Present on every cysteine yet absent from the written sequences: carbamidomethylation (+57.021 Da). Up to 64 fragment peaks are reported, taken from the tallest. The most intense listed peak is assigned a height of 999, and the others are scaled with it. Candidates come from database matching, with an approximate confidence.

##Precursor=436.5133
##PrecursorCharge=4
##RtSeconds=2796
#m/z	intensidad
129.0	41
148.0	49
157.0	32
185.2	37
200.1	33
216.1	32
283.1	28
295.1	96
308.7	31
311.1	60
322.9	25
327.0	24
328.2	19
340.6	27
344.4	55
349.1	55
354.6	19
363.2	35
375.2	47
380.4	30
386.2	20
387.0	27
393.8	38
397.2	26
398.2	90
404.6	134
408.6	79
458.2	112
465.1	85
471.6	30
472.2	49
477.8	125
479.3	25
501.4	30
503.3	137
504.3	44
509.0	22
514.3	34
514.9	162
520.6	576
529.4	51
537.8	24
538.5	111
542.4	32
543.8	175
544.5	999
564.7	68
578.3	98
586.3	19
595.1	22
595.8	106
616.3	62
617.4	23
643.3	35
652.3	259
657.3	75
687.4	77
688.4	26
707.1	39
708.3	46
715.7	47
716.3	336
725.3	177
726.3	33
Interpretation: IAKKLTCAAVAIKRAE
Assignment confidence: 99%
Mods: only the fixed ones
Monoisotopic mass: 1742.0237 Da
Intensity explained: 55%
Protein: Probable pyruvate decarboxylase Pdc101 (pdc101, Q92345)
Organism: Schizosaccharomyces pombe
Precursor neutral mass: 1742.024 Da
Order not fixed by the main ion series: I1-A2, T6-C7, A8-V10, R14-A15
Interpreted peaks:
- y_1, 148.0
- y_3, 375.2
- y_4, 503.3
- y_5, 616.3
- y_6, 687.4
- y_9^2, 465.1
- y_11^2, 595.8
- y_12^2, 652.3
- y_13^2, 716.3
- y_13^3, 477.8
- y_14^3, 520.6
- b_2, 185.2
- b_3-H2O, 295.1
- y_10^2 or y_15^3, 544.5
- y_4+i, 504.3
- y_5+i, 617.4
- y_6+i, 688.4

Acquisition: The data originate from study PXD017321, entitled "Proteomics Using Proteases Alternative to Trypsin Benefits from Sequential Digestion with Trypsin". The sample was prepared from Schizosaccharomyces pombe OY26. How were the spectra acquired? On LTQ Orbitrap Elite, using CID. Fragment tolerance: 0.5 m/z.